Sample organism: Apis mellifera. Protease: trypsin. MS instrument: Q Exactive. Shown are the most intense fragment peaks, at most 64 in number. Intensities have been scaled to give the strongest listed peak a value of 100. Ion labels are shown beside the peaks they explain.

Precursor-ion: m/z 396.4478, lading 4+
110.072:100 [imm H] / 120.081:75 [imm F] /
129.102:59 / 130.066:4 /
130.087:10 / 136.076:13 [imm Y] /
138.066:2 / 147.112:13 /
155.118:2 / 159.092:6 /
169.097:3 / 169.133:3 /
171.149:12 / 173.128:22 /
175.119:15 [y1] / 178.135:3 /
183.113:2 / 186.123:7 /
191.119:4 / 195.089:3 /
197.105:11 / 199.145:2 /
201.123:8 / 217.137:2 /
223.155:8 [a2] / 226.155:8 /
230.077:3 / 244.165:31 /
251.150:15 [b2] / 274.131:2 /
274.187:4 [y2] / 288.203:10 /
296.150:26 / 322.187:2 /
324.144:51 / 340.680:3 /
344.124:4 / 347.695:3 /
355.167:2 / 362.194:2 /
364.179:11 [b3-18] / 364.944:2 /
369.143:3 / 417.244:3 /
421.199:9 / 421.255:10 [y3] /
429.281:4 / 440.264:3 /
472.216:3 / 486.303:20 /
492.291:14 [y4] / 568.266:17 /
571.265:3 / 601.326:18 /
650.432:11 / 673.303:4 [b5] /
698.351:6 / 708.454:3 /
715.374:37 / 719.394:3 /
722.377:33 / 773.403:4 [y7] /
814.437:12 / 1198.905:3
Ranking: {"HLMYQHGSHAFVR": "99%"}
Elemental formula: C71H103N23O17S
Monoisotopic mass: 1581.7623 Da
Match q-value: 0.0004
Source protein: Synaptic vesicle membrane protein VAT-1 homolog-like isoform X1 (409207, A0A7M7H0J4)
Protein's organism: Apis mellifera
Residues whose order the peaks leave open: H1-L2, M3-Q5, G7-H9
Probably mixed in: HWPFTVVNDGGKPK, 4+, precursor 396.21. Ions: y1 147.112, y2 244.165, b2 324.144, b3 421.199, y4 429.281, y5 486.303, b4 568.266, y6 601.326, y7 715.374, y8 814.437